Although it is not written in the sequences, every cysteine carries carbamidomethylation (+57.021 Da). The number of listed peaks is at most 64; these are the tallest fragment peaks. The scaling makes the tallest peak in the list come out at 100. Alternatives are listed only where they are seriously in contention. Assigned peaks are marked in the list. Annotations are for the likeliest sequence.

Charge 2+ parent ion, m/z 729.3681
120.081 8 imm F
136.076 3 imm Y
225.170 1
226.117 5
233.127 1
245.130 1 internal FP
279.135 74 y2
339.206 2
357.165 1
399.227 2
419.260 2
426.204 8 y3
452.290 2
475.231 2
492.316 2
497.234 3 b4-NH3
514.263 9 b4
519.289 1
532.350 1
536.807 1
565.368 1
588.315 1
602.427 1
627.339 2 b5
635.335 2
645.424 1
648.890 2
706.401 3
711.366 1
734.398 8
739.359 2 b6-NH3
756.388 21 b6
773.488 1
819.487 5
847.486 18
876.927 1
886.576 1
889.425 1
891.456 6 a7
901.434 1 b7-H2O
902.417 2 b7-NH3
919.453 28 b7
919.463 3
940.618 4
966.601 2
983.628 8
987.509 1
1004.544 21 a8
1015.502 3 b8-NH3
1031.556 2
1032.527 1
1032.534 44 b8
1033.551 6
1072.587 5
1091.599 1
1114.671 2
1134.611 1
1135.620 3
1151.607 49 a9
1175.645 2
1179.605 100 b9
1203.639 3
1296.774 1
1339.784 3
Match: RLEDLEYLFPY
Certainty: 0.99
Other contenders: none
Molecular formula: C70H100N14O20 | Calculated mass: 1456.7238 Da | Intensity explained: 76% | Cleavages seen: 6 of 10

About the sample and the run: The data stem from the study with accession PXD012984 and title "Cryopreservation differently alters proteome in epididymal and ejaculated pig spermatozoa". The biological material was derived from Sus scrofa domesticus. The sample: material: spermatozoa. The protein sample was treated with trypsin for digestion. Measured on TripleTOF 5600.